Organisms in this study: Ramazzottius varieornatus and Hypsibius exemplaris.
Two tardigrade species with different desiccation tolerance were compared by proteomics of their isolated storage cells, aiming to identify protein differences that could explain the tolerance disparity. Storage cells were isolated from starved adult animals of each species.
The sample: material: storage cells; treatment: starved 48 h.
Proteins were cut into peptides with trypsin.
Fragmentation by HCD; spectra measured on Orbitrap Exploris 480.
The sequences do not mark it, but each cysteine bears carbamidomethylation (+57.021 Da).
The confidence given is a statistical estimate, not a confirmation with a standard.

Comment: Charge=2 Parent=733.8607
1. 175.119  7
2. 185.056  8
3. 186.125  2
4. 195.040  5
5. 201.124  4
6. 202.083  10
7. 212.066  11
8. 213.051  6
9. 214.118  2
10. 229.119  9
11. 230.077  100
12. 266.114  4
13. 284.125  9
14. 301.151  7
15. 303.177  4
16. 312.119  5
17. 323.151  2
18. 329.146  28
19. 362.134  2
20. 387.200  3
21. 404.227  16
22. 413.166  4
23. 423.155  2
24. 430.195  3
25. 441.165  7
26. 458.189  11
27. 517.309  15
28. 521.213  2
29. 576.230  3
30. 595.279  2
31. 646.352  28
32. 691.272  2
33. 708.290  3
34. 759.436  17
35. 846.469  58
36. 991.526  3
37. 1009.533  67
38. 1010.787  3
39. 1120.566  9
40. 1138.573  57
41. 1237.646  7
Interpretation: DNVEYSIEITQR, 0.99
Formula: C62H99N17O24 | Calculated mass: 1465.7049 Da | Precursor error: +1.3 ppm | Matched intensity: 91% | Protein: Dolichyl-diphosphooligosaccharide--protein glycosyltransferase 48 kDa subunit (RvY_09412-1, A0A1D1VER8) | Location: 315-326 | Protein's organism: Ramazzottius varieornatus | Observed mass: 1465.707 Da | Residues the ladder does not order: D1-N2
Matched peaks: 175.119: y1, 186.125: int. NV-CO, 201.124: int. SI, 202.083: a2, 212.066: b2-H2O, 213.051: b2-NH3, 214.118: int. NV, 229.119: int. VE, 230.077: b2, 301.151: a3, 303.177: y2, 312.119: b3-NH3, 329.146: b3, 387.200: y3-NH3, 404.227: y3, 430.195: a4, 441.165: b4-NH3, 458.189: b4, 517.309: y4, 646.352: y5, 708.290: b6, 759.436: y6, 846.469: y7, 991.526: y8-H2O, 1009.533: y8, 1120.566: y9-H2O, 1138.573: y9, 1237.646: y10